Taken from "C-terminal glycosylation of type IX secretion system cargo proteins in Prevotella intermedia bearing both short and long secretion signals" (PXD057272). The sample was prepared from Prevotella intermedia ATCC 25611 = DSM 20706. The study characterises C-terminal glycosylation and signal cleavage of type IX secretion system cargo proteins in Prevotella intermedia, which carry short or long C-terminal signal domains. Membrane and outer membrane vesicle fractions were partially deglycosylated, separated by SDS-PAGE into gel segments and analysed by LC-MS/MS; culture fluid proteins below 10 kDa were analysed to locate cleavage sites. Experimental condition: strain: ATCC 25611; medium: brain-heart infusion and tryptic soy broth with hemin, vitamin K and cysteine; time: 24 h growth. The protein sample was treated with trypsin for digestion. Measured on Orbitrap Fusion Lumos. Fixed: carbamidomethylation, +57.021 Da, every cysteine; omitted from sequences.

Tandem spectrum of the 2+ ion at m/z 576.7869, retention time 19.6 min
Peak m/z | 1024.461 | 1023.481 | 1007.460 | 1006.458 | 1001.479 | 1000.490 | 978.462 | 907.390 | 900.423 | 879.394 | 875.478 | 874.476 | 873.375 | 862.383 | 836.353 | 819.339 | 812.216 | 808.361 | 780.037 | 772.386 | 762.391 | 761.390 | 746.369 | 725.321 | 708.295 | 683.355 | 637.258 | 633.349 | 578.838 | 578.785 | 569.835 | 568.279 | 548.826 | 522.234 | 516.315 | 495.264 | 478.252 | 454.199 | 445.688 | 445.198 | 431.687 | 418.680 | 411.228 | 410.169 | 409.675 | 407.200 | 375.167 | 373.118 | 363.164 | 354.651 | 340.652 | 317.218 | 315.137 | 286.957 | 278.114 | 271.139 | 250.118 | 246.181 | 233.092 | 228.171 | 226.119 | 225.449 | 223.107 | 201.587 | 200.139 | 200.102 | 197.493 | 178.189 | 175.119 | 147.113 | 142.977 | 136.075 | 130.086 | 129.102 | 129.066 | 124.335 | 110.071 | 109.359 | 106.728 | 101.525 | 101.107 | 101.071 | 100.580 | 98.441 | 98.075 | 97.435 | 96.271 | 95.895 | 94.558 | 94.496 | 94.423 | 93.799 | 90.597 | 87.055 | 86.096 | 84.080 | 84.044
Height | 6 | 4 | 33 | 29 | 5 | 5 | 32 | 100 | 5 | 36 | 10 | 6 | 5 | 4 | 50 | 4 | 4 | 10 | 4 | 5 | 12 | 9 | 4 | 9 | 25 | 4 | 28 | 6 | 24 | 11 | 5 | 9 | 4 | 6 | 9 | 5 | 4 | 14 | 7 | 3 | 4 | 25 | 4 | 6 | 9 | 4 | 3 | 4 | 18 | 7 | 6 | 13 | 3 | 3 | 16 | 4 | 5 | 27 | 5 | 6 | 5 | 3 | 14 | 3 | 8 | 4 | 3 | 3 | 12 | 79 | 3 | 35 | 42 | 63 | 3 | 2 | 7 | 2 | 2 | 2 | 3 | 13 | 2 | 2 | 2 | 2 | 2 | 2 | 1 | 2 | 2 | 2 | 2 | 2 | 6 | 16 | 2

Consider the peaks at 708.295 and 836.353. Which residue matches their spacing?
A difference of 128.058 is observed; it matches glutamine (Q), residue mass 128.059.

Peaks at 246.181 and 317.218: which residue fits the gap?
It works out to 71.037, which fits alanine (A) (residue mass 71.037).

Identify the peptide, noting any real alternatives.
SYRDDAQAVK, 99%

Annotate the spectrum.
Imm-Q-NH3 84.044, Imm-K-NH3 84.080, Imm-Q 101.071, Imm-K 101.107, y1-H2O 129.102, y1-NH3 130.086, Imm-Y 136.075, y1 147.113, internal AQ 200.102, a2 223.107, y2-H2O 228.171, b2-H2O 233.092, y2 246.181, internal AQA 271.139, y3 317.218, b6^2 354.651, b3 407.200, b7-H2O^2 409.675, b7-NH3^2 410.169, b7^2 418.680, b8-H2O^2 445.198, b8-NH3^2 445.688, b8^2 454.199, y5 516.315, b4 522.234, b5 637.258, b6 708.295, y7 746.369, a7 808.361, b7 836.353, a8 879.394, b8 907.390, a9 978.462, b9 1006.458, b9 isotope 1007.460

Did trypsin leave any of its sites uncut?
1: after R3.

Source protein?
Chaperone protein HtpG (CTI18_12385, A0A2G8I880), residues 136 to 145; it is shared, with other genes numbering 9.

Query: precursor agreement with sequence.
The calculated value is m/z 576.7858, and the resulting error is +1.9 ppm.

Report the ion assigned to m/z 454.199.
m/z 454.199 corresponds to b8^2, i.e. the first 8 residues (SYRDDAQA), charge 2+.